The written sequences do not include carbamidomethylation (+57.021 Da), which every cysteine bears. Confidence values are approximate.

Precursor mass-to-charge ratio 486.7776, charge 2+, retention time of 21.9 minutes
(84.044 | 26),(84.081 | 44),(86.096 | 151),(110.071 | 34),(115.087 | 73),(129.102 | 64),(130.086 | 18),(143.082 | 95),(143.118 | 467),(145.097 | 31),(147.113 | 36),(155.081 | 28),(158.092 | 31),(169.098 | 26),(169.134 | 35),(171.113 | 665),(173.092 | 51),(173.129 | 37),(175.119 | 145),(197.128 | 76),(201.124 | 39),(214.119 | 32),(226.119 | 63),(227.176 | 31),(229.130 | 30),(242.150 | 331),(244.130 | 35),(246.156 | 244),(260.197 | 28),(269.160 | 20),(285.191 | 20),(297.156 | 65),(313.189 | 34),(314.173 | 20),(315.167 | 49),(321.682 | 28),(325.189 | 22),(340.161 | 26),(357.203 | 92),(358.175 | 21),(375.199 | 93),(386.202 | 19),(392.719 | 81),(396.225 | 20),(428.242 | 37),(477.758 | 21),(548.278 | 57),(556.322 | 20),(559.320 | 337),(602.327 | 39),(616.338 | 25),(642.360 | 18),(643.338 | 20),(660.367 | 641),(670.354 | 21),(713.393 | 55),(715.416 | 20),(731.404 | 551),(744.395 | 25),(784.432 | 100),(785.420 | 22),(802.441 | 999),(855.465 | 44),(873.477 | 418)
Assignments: immonium E-H2O (84.044), immonium L/I (86.096), internal AA-CO (115.087), internal AA (143.082), a2 (143.118), internal AT-CO (145.097), internal AT-H2O (155.081), y1-NH3 (158.092), b2 (171.113), internal AT (173.092), y1 (175.119), internal AAA (214.119), internal AAT-H2O (226.119), y2-NH3 (229.130), b3 (242.150), internal AAT (244.130), y2 (246.156), a4 (285.191), b4 (313.189), internal AIE (314.173), internal AAAT (315.167), y6-H2O++ (321.682), y7-H2O++ (357.203), y3-NH3 (358.175), y3 (375.199), y8-H2O++ (392.719), b5-H2O (396.225), y9-H2O++ (428.242), y5 (559.320), y6-H2O (642.360), y6-NH3 (643.338), y6 (660.367), y7-H2O (713.393), y7 (731.404), y8-H2O (784.432), y8-NH3 (785.420), y8 (802.441), y9-H2O (855.465), y9 (873.477)
Likeliest peptide: VAAATAIEAR (prob. 99%)
Molecular formula: C41H73N13O14
Error: +0.7 ppm
Intensity explained: 88%
Cleavages seen: 8 of 9
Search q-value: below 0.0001
Observed mass: 971.541 Da
Residues the ladder does not order: A6-I7

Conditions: organism=Toxoplasma gondii ME49. Recorded for this sample: strain: ME49; extract: in-gel tryptic digest. Digestion: trypsin. MS used: Orbitrap Eclipse.